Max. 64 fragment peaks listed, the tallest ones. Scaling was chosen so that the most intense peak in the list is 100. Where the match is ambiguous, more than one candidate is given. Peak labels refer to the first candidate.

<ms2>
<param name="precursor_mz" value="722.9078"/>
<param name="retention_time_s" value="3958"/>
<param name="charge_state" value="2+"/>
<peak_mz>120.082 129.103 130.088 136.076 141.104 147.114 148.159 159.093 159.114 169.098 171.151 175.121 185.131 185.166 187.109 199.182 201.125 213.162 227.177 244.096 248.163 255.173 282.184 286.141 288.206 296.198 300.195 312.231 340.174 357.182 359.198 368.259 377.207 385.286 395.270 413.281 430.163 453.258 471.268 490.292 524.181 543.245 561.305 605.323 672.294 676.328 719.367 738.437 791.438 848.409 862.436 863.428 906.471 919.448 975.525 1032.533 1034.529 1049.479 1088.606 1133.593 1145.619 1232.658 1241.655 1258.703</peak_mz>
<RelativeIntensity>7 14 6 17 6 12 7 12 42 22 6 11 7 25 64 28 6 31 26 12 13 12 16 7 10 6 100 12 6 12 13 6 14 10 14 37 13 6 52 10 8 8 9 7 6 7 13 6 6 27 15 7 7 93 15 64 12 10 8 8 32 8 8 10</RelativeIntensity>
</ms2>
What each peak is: y1-H2O 129.103, y1-NH3 130.088, y1 147.114, a2 159.114, b2-H2O 169.098, int(IA) 185.131, int(VL-CO) 185.166, b2 187.109, int(LL-CO) 199.182, int(VL) 213.162, int(LL) 227.177, int(EN) 244.096, y2 248.163, b3-H2O 282.184, b3 300.195, y3-H2O 359.198, y3 377.207, a4 385.286, b4-H2O 395.270, b4 413.281, int(AEND) 430.163, y4 490.292, y5 605.323, y6 719.367, y7 848.409, y8 919.448, y9 1032.533, y10 1145.619, y11 1258.703
Best match: SVLLIAENDIETK
Chance of being right: 0.99
Theoretical neutral mass: 1443.7821 Da | Precursor error: +13.1 ppm | Matched intensity: 69% | Backbone bonds with an ion: 11 of 12 | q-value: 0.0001 | Precursor neutral mass: 1443.801 Da

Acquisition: Protease: trypsin. MS/MS on Orbitrap Fusion, fragmentation by HCD.